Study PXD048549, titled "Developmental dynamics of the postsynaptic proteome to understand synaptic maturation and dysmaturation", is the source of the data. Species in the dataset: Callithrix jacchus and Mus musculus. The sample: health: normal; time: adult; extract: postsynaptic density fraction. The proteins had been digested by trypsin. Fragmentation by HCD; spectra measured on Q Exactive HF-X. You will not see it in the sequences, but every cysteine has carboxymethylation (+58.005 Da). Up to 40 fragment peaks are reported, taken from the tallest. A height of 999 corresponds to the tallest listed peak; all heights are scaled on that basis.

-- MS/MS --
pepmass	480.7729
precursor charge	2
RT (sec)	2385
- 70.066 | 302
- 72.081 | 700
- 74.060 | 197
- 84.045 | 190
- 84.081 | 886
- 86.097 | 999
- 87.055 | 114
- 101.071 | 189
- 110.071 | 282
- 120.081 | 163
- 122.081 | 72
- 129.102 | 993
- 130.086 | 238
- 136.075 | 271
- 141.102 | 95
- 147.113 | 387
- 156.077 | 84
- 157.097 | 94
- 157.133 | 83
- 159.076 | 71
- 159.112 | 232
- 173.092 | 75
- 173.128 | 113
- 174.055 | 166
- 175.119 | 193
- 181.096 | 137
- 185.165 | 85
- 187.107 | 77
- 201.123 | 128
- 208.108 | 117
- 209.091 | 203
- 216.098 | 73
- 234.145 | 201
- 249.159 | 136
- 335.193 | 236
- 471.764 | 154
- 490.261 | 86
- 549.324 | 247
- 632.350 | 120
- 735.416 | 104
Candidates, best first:
* QPSVTITSK, probability 0.99
Mods: none
Molecular formula: C41H73N11O15
Calculated mass: 959.5288 Da
Matched intensity: 73%
Bonds covered: 4 of 8
Species: Callithrix jacchus
Residues the ladder does not order: Q1-V4, T5-I6
Fragment annotation:
86.097  Imm-L/I
129.102  y1-H2O
84.081  Imm-K-NH3
72.081  Imm-V
147.113  y1
70.066  Imm-P
549.324  y5
130.086  y1-NH3
335.193  y3
159.112  int. SV-CO
209.091  b2-NH3
234.145  y2
74.060  Imm-T
84.045  Imm-Q-NH3
101.071  a1
471.764  p-H2O^2+
201.123  int. VT
208.108  b2-H2O
173.128  int. VT-CO
187.107  int. SV